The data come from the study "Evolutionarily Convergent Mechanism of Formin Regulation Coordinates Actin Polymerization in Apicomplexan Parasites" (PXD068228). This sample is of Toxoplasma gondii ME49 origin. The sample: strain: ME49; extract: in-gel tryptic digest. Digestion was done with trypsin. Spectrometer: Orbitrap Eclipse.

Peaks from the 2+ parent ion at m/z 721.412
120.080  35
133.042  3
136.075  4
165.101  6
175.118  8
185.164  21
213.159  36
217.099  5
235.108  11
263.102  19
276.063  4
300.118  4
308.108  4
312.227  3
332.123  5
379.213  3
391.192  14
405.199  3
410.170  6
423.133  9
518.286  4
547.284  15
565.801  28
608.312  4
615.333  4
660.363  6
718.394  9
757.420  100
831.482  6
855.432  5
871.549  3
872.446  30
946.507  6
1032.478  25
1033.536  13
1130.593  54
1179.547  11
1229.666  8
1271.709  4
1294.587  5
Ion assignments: 405.199 is y3 +EEK, 518.286 is y4 +L, 718.394 is y6 +SL, 831.482 is y7 +I, 946.507 is y8 +D, 1033.536 is y9 +S, 1130.593 is y10 +P, 565.801 is y10++, 1229.666 is y11 +V, 615.333 is y11++, 213.159 is b2 +LV, 312.227 is b3 +V, 185.164 is a2, 300.118 is internal PSD
Candidates, best first:
1) LVVPSDISLLEEK (very strong, 99%)
Chemical formula: C65H112N14O22; Explained intensity: 36%; Bonds covered: 8 of 12; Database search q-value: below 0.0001; Protein match: Integral membrane protein, DUF56 family protein, putative (TGME49_315930, A0A125YV30); Precursor neutral mass: 1440.809 Da
Likely co-fragmented peptide: FDFC[+57.0215]DPLGVSER, 2+, precursor 721.32. Ions: 175.118 is y1, 263.102 is b2, 391.192 is y3, 410.170 is b3, 547.284 is y5, 660.363 is y6, 757.420 is y7, 872.446 is y8, 1032.478 is y9, 1179.547 is y10